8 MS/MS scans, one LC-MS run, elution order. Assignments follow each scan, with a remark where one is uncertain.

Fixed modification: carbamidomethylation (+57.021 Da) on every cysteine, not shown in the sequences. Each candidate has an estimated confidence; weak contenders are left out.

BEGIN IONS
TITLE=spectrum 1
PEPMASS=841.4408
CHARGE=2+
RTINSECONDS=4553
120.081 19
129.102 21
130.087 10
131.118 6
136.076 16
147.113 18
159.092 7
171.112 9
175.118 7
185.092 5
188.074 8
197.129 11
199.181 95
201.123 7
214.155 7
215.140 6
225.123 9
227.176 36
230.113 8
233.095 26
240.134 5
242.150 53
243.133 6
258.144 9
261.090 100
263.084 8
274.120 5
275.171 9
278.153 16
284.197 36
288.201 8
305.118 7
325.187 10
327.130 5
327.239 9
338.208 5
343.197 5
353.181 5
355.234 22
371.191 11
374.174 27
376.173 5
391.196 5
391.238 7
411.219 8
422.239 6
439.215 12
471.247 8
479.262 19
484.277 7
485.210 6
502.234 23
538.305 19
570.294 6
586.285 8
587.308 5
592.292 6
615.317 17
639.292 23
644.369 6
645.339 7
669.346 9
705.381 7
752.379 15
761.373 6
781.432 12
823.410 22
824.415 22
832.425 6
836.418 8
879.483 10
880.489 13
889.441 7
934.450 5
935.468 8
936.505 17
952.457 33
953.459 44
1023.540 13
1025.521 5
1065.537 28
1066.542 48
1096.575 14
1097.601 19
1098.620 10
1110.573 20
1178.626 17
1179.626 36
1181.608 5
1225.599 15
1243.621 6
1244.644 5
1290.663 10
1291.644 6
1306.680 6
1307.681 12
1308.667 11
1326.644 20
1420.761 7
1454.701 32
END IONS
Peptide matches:
- IIGATDSSGPLMFLMK selected as M+1	confident
Protein match: Chromo domain-containing protein (PSYICH_LOCUS14900, A0A9P0D3A6)
Protein's organism: Psylliodes chrysocephalus
Measured neutral mass: 1680.867 Da (M+1 peak)
Peak identities: {"120.081": "F immonium", "129.102": "y1-H2O", "130.087": "y1-NH3", "147.113": "y1", "199.181": "a2", "227.176": "b2", "230.113": "internal GAT", "242.150": "internal IGA", "278.153": "y2", "284.197": "b3", "327.239": "a4", "343.197": "internal IGAT", "355.234": "b4", "391.238": "y3", "538.305": "y4", "669.346": "y5", "832.425": "precursor-NH3++", "879.483": "y7", "880.489": "y7 M+1", "936.505": "y8", "1023.540": "y9", "1110.573": "y10", "1225.599": "y11", "1326.644": "y12", "1454.701": "y14"}

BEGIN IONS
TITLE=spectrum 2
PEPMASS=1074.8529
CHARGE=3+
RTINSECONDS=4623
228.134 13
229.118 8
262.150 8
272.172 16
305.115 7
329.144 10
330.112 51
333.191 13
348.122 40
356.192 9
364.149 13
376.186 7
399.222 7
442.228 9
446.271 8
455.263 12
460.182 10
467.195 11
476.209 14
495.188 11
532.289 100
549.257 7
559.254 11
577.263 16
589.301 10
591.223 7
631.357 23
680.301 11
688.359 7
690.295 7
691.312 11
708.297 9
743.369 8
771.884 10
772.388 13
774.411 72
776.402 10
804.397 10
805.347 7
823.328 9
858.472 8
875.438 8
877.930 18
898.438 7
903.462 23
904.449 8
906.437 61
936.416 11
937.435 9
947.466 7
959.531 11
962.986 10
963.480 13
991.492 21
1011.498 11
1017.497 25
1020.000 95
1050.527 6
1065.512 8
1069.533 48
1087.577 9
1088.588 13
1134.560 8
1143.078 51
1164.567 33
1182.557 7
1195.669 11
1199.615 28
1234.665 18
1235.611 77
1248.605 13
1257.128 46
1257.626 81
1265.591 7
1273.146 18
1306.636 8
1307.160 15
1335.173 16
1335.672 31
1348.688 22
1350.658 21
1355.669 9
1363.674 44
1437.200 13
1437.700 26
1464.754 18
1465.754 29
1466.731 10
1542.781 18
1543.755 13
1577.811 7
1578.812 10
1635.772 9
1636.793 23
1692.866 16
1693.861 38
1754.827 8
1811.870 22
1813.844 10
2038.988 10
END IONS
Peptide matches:
- MSEFGGVDLFVGGIGPDGHIAFNEPGSSLASR selected as M+2	confident
Protein match: Glucosamine-6-phosphate isomerase (PSYICH_LOCUS4717, A0A9P0CQ95)
Protein's organism: Psylliodes chrysocephalus
Measured neutral mass: 3221.537 Da (M+2 peak)
Peak identities: {"228.134": "internal GGI", "229.118": "internal DL", "262.150": "y2", "329.144": "internal GGVD", "330.112": "b3-H2O", "333.191": "y3", "348.122": "b3", "364.149": "internal SEF", "376.186": "internal DLF", "442.228": "internal PGSSL", "446.271": "y4", "467.195": "a4", "495.188": "b4", "591.223": "b6-H2O", "690.295": "b7-H2O", "708.297": "b7", "743.369": "y14++", "771.884": "y15++", "772.388": "y15++ M+1", "774.411": "y8", "823.328": "b8", "877.930": "y17++", "903.462": "y9", "906.437": "y18++", "936.416": "b9", "962.986": "y19++", "963.480": "y19++ M+1", "991.492": "y20++", "1011.498": "y21-NH3++", "1017.497": "y10", "1020.000": "y21++", "1069.533": "y22++", "1134.560": "y23-NH3++", "1143.078": "y23++", "1164.567": "y11", "1182.557": "b11", "1199.615": "y24++", "1235.611": "y12", "1248.605": "y25-NH3++", "1257.128": "y25++", "1257.626": "y25++ M+1", "1306.636": "y26++", "1335.173": "y27++", "1335.672": "y27++ M+1", "1348.688": "y13", "1363.674": "y28++", "1437.200": "y29++", "1437.700": "y29++ M+1", "1542.781": "y15", "1754.827": "y17", "1811.870": "y18", "2038.988": "y21"}

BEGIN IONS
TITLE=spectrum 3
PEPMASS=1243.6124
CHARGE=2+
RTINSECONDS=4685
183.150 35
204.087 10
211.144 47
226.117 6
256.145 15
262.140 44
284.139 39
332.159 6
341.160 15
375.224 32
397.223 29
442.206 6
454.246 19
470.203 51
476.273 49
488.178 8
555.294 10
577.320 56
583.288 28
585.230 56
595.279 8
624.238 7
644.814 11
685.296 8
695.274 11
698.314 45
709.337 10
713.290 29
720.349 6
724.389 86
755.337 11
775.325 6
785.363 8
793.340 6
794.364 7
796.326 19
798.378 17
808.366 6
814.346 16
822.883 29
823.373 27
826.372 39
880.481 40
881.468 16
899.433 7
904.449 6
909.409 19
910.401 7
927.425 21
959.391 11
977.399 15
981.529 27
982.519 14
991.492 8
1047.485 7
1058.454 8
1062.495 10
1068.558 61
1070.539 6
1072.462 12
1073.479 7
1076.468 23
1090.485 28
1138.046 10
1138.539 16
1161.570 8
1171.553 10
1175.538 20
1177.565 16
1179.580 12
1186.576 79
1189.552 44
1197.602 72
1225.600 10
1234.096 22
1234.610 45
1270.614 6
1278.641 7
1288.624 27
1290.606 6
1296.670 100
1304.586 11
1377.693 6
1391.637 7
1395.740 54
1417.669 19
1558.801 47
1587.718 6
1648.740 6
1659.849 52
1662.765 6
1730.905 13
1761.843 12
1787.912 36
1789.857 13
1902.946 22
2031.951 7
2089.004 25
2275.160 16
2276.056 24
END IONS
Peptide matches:
- IPWGEDGATYVVESTGVFTTIDK selected as M+1	confident
Protein match: Glyceraldehyde-3-phosphate dehydrogenase (PSYICH_LOCUS6819, A0A9P0CQT7)
Protein's organism: Psylliodes chrysocephalus
Measured neutral mass: 2485.210 Da (M+1 peak)
Peak identities: {"183.150": "a2", "211.144": "b2", "256.145": "internal PW-CO", "262.140": "y2", "284.139": "internal PW", "341.160": "internal PWG", "375.224": "y3", "397.223": "b3", "454.246": "b4", "470.203": "internal PWGE", "476.273": "y4", "488.178": "internal WGED", "555.294": "a5", "577.320": "y5", "583.288": "b5", "585.230": "internal PWGED", "698.314": "b6", "724.389": "y6", "755.337": "b7", "798.378": "a8", "808.366": "b8-H2O", "826.372": "b8", "880.481": "y8", "899.433": "a9", "909.409": "b9-H2O", "927.425": "b9", "981.529": "y9", "1062.495": "a10", "1068.558": "y10", "1090.485": "b10", "1138.046": "y21++", "1138.539": "y21++ M+1", "1171.553": "b11-H2O", "1177.565": "y22-H2O++", "1179.580": "y11-H2O", "1186.576": "y22++", "1189.552": "b11", "1197.602": "y11", "1234.096": "precursor-H2O++", "1234.610": "precursor-NH3++", "1270.614": "b12-H2O", "1288.624": "b12", "1296.670": "y12", "1395.740": "y13", "1417.669": "b13", "1558.801": "y14", "1659.849": "y15", "1662.765": "b16", "1761.843": "b17", "1787.912": "y17", "1902.946": "y18", "2089.004": "y20"}

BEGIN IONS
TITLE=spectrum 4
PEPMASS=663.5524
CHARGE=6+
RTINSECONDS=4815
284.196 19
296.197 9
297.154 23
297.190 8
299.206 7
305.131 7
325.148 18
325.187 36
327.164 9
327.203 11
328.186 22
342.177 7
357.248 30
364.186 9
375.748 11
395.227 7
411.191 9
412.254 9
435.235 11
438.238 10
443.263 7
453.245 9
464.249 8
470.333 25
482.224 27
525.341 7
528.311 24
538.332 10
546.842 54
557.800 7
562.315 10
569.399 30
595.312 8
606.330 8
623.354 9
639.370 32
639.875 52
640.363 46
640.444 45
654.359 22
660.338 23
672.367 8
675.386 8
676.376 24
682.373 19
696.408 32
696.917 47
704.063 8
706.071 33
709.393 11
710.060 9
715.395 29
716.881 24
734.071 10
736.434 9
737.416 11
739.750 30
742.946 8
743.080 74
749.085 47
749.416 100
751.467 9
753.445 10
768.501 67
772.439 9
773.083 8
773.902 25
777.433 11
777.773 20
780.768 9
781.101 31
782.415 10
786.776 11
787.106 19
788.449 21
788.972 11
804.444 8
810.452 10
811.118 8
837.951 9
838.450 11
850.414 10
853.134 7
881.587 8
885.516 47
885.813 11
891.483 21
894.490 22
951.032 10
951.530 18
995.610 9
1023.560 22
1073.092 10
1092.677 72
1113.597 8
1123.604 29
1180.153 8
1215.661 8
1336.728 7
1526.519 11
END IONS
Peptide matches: no peptide assigned
Measured neutral mass: 3975.271 Da

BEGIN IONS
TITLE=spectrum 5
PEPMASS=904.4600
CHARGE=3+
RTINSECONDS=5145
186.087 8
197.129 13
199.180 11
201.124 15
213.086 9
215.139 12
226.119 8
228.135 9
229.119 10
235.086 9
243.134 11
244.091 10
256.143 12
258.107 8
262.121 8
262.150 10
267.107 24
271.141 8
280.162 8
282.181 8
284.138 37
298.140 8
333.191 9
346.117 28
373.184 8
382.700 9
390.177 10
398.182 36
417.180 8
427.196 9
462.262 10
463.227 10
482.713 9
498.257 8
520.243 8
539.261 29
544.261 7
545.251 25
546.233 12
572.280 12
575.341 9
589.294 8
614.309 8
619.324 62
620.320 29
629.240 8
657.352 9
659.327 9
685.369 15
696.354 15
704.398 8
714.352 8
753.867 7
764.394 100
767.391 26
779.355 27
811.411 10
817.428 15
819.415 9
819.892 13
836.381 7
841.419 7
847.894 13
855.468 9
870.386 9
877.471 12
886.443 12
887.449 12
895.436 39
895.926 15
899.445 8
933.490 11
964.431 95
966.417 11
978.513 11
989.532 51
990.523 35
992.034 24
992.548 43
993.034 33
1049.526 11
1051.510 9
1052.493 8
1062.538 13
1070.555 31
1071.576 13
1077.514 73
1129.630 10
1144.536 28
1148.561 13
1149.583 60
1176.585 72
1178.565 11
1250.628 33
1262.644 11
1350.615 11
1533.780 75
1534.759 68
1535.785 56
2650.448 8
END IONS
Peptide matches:
- HEPVGVCGQIVPWNFPLMMLAWK selected as M+2	confident
Protein match: Aldehyde dehydrogenase domain-containing protein (PSYICH_LOCUS13987, A0A9P0GJC4)
Protein's organism: Psylliodes chrysocephalus
Measured neutral mass: 2710.358 Da (M+2 peak)
Peak identities: {"267.107": "b2", "333.191": "y2", "346.117": "internal CGQ", "390.177": "b7++", "398.182": "internal PWN", "463.227": "b4", "482.713": "b9++", "520.243": "b5", "539.261": "b10++", "545.251": "internal PWNF", "619.324": "b6", "767.391": "y12++", "779.355": "b7", "836.381": "b8", "964.431": "b9", "989.532": "y8", "1049.526": "a10", "1077.514": "b10", "1176.585": "b11", "1250.628": "y10", "1533.780": "y12"}

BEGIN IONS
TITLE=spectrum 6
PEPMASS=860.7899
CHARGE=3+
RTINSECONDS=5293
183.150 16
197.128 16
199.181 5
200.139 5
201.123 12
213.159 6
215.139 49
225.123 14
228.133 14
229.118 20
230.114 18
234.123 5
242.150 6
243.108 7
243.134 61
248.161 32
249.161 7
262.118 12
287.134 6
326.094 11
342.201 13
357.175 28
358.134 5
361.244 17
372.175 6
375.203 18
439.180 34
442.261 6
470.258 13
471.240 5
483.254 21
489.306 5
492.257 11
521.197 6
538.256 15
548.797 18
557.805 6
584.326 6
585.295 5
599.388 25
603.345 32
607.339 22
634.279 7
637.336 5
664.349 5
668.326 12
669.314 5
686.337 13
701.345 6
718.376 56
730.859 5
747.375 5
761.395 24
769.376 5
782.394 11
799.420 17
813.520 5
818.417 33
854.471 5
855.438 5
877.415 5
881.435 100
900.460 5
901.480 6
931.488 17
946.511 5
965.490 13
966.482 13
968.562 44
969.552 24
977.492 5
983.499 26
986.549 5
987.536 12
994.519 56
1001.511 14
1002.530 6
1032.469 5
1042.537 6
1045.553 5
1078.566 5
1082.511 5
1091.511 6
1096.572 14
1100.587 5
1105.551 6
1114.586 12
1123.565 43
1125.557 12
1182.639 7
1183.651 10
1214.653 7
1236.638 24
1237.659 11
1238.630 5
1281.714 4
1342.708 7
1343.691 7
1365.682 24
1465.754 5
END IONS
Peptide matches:
- IENLDTLTTLVELELYDNQITK selected as M+2	confident
Protein match: Dynein axonemal assembly factor 1 homolog (PSYICH_LOCUS9942, A0A9P0GGC6)
Protein's organism: Psylliodes chrysocephalus
Measured neutral mass: 2579.348 Da (M+2 peak)
Peak identities: {"200.139": "internal NL-CO", "201.123": "internal LD-CO", "213.159": "internal LV", "215.139": "a2", "225.123": "b2-H2O", "228.133": "internal NL", "229.118": "internal LD", "242.150": "internal QI", "243.108": "internal NQ", "243.134": "b2", "248.161": "y2", "342.201": "internal LVE", "357.175": "b3", "358.134": "internal DNQ", "361.244": "y3", "372.175": "internal ELE", "470.258": "b4", "489.306": "y4", "521.197": "internal YDNQ", "585.295": "b5", "603.345": "y5", "668.326": "b6-H2O", "669.314": "b6-NH3", "686.337": "b6", "701.345": "y6-NH3", "718.376": "y6", "782.394": "b7-NH3", "799.420": "b7", "881.435": "y7", "900.460": "b8", "977.492": "y8-NH3", "983.499": "b9-H2O", "994.519": "y8", "1001.511": "b9", "1096.572": "b10-H2O", "1105.551": "y9-H2O", "1114.586": "b10", "1123.565": "y9", "1236.638": "y10", "1342.708": "b12", "1365.682": "y11"}

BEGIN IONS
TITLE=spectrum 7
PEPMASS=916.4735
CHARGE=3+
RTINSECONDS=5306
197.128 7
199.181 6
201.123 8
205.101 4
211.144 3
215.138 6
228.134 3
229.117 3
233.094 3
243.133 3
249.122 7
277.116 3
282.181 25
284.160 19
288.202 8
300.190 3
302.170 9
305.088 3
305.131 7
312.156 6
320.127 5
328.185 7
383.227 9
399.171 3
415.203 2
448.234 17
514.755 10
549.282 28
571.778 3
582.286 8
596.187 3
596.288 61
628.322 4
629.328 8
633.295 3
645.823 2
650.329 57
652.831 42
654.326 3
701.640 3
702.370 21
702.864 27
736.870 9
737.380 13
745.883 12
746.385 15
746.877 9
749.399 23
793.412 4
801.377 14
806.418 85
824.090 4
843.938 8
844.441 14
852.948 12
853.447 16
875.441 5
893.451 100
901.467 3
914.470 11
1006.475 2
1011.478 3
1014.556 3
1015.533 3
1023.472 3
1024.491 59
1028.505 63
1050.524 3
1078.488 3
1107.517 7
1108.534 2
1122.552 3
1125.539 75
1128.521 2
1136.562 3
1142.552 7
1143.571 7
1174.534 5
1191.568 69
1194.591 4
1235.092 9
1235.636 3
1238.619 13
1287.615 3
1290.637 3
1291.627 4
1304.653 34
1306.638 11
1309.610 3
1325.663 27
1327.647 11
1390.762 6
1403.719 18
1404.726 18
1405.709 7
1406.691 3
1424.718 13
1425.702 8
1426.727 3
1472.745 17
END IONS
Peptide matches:
- IPAPSYGDLNYLVSLTM(ox)SGVTTCLR selected as M+3	probable
- PIAPSYGDLNYLVSLTM(ox)SGVTTCLR selected as M+3	unlikely
The order of two neighbouring residues is in doubt.
Protein match: Tubulin beta chain (PSYICH_LOCUS1766, A0A9P0CFZ7)
Protein's organism: Psylliodes chrysocephalus
Measured neutral mass: 2746.399 Da (M+3 peak)
Peak identities, taking the likeliest candidate: {"197.128": "internal LT-H2O", "201.123": "internal SL", "211.144": "b2", "215.138": "internal LT", "228.134": "internal LN", "229.117": "internal DL", "282.181": "b3", "284.160": "internal SLT-H2O", "288.202": "y2", "300.190": "internal LVS", "302.170": "internal SLT", "448.234": "y3", "549.282": "y4", "629.328": "b6", "650.329": "y5", "749.399": "y6", "801.377": "b8", "806.418": "y7", "875.441": "y8-H2O", "893.451": "y8", "914.470": "b9", "1011.478": "b10-NH3", "1028.505": "b10", "1174.534": "b11-NH3", "1191.568": "b11", "1287.615": "b12-NH3", "1304.653": "b12", "1403.719": "b13", "1404.726": "b13 M+1", "1472.745": "b14-H2O"}

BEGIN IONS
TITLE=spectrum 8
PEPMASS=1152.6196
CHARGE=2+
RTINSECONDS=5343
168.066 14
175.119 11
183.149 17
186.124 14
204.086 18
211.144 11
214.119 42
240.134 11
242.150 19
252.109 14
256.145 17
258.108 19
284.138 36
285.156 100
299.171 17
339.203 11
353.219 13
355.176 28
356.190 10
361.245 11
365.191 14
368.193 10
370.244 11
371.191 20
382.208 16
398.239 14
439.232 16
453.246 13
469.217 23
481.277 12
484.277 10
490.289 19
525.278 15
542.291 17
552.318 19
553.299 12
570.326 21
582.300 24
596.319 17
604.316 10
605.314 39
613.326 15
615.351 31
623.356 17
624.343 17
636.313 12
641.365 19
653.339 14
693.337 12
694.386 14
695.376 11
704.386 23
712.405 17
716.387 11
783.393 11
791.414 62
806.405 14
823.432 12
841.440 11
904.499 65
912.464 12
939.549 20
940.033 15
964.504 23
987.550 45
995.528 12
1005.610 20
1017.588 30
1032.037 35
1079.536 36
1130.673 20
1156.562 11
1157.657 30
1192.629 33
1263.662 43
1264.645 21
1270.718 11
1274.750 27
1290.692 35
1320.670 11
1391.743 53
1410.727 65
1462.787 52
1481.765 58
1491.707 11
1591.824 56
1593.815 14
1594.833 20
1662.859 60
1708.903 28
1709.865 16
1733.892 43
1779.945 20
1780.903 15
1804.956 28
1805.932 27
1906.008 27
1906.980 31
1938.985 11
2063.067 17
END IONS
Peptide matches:
- VNALTAAAEATCLILSVDETIK selected as M+1	confident
Protein match: T-complex protein 1 subunit eta (PSYICH_LOCUS4413, A0A9P0CRP6)
Protein's organism: Psylliodes chrysocephalus
Measured neutral mass: 2303.225 Da (M+1 peak)
Peak identities: {"186.124": "a2", "214.119": "b2", "285.156": "b3", "299.171": "internal NAL", "361.245": "y3", "370.244": "a4", "398.239": "b4", "481.277": "b5-H2O", "490.289": "y4", "552.318": "b6-H2O", "553.299": "b6-NH3", "570.326": "b6", "605.314": "y5", "623.356": "b7-H2O", "624.343": "b7-NH3", "641.365": "b7", "694.386": "b8-H2O", "695.376": "b8-NH3", "704.386": "y6", "712.405": "b8", "791.414": "y7", "823.432": "b9-H2O", "841.440": "b9", "904.499": "y8", "912.464": "b10", "995.528": "b11-H2O", "1017.588": "y9", "1130.673": "y10", "1290.692": "y11", "1391.743": "y12", "1462.787": "y13", "1591.824": "y14", "1662.859": "y15", "1733.892": "y16", "1804.956": "y17", "1906.008": "y18"}

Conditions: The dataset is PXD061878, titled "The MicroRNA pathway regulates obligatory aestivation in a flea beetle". The biological source of the sample is Psylliodes chrysocephalus. The proteins underwent trypsin digestion. MS/MS on Q Exactive, fragmentation by HCD.